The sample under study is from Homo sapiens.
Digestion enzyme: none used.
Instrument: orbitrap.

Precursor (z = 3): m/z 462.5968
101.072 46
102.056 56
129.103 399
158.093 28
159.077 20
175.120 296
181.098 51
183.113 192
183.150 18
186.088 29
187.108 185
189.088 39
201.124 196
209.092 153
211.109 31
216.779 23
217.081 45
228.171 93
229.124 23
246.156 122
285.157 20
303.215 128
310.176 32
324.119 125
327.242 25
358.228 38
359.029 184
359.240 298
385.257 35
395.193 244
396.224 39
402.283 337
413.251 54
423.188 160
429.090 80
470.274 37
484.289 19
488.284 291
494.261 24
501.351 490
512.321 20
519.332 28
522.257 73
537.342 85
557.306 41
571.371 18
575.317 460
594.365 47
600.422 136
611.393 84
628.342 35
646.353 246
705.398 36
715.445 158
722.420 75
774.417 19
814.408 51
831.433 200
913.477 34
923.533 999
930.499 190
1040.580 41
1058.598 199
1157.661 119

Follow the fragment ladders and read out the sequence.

The precursor's neutral mass is 1384.769 Da, given m/z 462.5968 and charge 3+.

y series, read from the C-terminus, starting from water plus a proton (19.018):
y1 175.120: +156.102 = R
y2 246.156: +71.036 = A
y3 359.240: +113.084 = L/I
y4 488.284: +129.044 = E
y5 575.317: +87.033 = S
y6 646.353: +71.036 = A
y7 774.417: +128.064 = Q
y8 831.433: +57.016 = G
y9 930.499: +99.066 = V
y10 1058.598: +128.099 = K
y11 1157.661: +99.063 = V
MH+ exceeds the last y ion by 228.11, corresponding to tentatively D + L/I, or E + V, order unknown

That gives (228.11 Da)VKVGQASELAR; these steps do not settle the rest. Read L as L or I.

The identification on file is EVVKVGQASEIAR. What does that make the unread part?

EV accounts for the 228.11 gap (calc. 228.111).
Peptide mass: 1384.767 Da (calculated).

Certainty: high
Peak labels: 175.12 [y1], 246.16 [y2], 359.24 [y3], 488.28 [y4], 575.32 [y5], 646.35 [y6], 774.42 [y7], 831.43 [y8], 930.50 [y9], 1058.60 [y10], 1157.66 [y11], 158.09 [y1-NH3], 470.27 [y4-H2O], 557.31 [y5-H2O], 628.34 [y6-H2O], 814.41 [y8-NH3], 913.48 [y9-NH3], 1040.58 [y10-H2O], 211.11 [b2-H2O], 310.18 [b3-H2O], 537.34 [b5-H2O], 594.37 [b6-H2O], 722.42 [b7-H2O], 102.06 [a1], 201.12 [a2], 285.16 [internal VGQ], 327.24 [internal VVK], 413.25 [internal KVGQ], 101.07 [immonium Q]